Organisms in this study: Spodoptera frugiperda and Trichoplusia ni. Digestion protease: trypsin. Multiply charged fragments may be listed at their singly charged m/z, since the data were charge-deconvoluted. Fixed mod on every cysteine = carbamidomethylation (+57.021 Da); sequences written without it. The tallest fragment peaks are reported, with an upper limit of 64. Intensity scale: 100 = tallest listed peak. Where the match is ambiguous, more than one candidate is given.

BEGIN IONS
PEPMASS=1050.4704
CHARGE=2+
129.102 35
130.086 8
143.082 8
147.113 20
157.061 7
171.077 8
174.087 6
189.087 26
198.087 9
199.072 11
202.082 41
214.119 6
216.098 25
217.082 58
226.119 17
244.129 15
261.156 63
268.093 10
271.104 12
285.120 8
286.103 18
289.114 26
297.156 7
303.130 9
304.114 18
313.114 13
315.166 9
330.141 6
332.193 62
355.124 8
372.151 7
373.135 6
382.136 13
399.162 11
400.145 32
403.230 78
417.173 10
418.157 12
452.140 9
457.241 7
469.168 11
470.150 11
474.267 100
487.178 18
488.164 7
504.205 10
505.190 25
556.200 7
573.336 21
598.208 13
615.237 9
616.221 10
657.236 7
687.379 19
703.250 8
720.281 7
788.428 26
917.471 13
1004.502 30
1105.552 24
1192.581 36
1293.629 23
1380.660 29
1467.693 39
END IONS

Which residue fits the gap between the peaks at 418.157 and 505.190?
For a gap of 87.033, the match is serine (S), with residue mass 87.032.

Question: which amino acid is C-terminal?
K = lysine.

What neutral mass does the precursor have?
Neutral mass = 2 × (m/z − 1.00728) = 2098.926 Da.

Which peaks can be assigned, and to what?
{"147.113": "y1 +K", "261.156": "y2 +N", "332.193": "y3 +A", "403.230": "y4 +A", "474.267": "y5 +A", "573.336": "y6 +V", "687.379": "y7 +N", "788.428": "y8 +T", "917.471": "y9 +E", "1004.502": "y10 +S", "1105.552": "y11 +T", "1192.581": "y12 +S", "1293.629": "y13 +T", "1380.660": "y14 +S", "1467.693": "y15 +S", "217.082": "b2 +SE", "304.114": "b3 +S", "418.157": "b4 +N", "505.190": "b5 +S", "720.281": "b7 +QS", "129.102": "y1-H2O", "130.086": "y1-NH3", "244.129": "y2-NH3", "315.166": "y3-NH3", "457.241": "y5-NH3", "199.072": "b2-H2O", "286.103": "b3-H2O", "400.145": "b4-H2O", "487.178": "b5-H2O", "488.164": "b5-NH3", "615.237": "b6-H2O", "616.221": "b6-NH3", "703.250": "b7-NH3", "189.087": "a2", "143.082": "int(AA)", "174.087": "int(SN-CO)", "198.087": "int(SQ-H2O)", "202.082": "int(SN)", "214.119": "int(NV)", "216.098": "int(SQ)", "271.104": "int(SNS-H2O)", "285.120": "int(SQS-H2O)", "289.114": "int(SNS)", "303.130": "int(SQS)", "330.141": "int(NSQ)", "417.173": "int(SNSQ)"}

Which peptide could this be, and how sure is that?
1. SESNSQSSTSTSETNVAAANK (confidence 99%)

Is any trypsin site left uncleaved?
Zero.

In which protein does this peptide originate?
E3 SUMO-protein ligase RanBP2 (LOC118263103, A0A9R0EG43, Spodoptera frugiperda), residues 2196 to 2216; the same sequence is also encoded elsewhere (other genes: 1).

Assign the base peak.
m/z 474.267 is labelled y5, which refers to the last 5 residues (AAANK), charge 1+.